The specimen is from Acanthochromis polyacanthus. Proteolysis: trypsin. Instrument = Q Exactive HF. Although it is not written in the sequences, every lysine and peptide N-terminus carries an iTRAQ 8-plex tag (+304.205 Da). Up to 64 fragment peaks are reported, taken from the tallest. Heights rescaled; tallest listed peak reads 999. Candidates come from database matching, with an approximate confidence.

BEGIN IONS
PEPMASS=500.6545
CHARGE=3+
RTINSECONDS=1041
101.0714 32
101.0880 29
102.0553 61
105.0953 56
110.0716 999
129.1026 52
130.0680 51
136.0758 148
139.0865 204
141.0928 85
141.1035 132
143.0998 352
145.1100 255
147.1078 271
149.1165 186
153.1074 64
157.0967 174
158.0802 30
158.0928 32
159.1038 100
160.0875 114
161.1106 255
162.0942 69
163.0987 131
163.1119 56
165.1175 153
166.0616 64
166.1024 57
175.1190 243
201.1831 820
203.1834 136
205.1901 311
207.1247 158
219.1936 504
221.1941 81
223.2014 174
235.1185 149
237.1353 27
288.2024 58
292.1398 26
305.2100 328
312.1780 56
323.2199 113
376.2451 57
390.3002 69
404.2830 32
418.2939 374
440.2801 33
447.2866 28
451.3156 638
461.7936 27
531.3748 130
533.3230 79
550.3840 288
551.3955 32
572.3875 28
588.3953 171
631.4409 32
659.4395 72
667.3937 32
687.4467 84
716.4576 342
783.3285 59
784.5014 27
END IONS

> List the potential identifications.
  ILGAGPHVK - almost certain

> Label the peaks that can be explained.
immonium H at 110.0716 | int. GPH at 292.1398 | cleaved tag at 305.2100 | a1 at 390.3002 | b1 at 418.2939 | y1 at 451.3156 | b2 at 531.3748 | y8-NH3²⁺ at 533.3230 | y2 at 550.3840 | b3 at 588.3953 | a4 at 631.4409 | b4 at 659.4395 | y3 at 687.4467 | b5 at 716.4576 | y4 at 784.5014

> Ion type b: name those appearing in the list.
b1, b2, b3, b4 and b5.

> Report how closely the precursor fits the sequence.
Since the calculated m/z is 500.6554, the error works out to -1.9 ppm.

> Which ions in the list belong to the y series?
y1, y2, y3 and y4.